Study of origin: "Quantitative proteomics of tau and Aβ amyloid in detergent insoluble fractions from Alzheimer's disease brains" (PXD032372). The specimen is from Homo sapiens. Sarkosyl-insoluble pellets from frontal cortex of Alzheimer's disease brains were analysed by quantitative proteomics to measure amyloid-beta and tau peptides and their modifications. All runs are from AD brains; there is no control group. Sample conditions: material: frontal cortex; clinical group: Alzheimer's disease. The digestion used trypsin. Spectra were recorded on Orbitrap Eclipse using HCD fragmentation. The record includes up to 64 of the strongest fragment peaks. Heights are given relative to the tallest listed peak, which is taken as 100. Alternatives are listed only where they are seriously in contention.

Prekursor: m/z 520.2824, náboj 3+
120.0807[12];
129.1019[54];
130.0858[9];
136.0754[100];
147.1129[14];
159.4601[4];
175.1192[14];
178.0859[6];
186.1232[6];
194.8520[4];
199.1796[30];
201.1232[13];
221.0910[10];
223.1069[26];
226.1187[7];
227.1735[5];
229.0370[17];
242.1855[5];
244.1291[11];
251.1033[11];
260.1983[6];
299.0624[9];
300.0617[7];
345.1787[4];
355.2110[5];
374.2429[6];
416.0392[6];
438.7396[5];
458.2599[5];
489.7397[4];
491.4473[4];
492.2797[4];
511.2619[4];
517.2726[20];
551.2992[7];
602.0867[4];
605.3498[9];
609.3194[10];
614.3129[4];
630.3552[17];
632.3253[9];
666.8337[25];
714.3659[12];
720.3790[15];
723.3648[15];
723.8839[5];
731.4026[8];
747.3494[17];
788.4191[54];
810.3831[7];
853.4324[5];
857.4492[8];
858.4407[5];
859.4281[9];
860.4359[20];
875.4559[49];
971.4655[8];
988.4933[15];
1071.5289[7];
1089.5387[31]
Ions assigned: 129.1019: y1-18, 130.0858: y1-17, 147.1129: y1, 199.1796: a2, 227.1735: b2, 242.1855: y2-18, 260.1983: y2, 345.1787: DKT internal, 374.2429: y3, 458.2599: IDKT internal, 609.3194: y10^2, 614.3129: y5-18, 632.3253: y5, 666.8337: y11^2, 714.3659: y12-18^2, 723.3648: y12^2, 747.3494: y6, 860.4359: y7, 971.4655: y8-17, 988.4933: y8, 1071.5289: y9-18, 1089.5387: y9
Top candidate: IIDKTQLDEENLK
Reliability: 0.99
Chemical formula: C67H115N17O25 | Calculated mass: 1557.8250 Da | Intensity explained: 38% | From protein: Serine/threonine-protein kinase SIK3 (SIK3, Q9Y2K2) | Residues: 96-108 | Taxon: Homo sapiens | Precursor neutral mass: 1557.825 Da
Likely also present: YSGTLNLDR, 2+, precursor 519.77. Ions: 175.1192: y1, 251.1033: b2, 517.2726: y4, 630.3552: y5, 731.4026: y6, 788.4191: y7, 875.4559: y8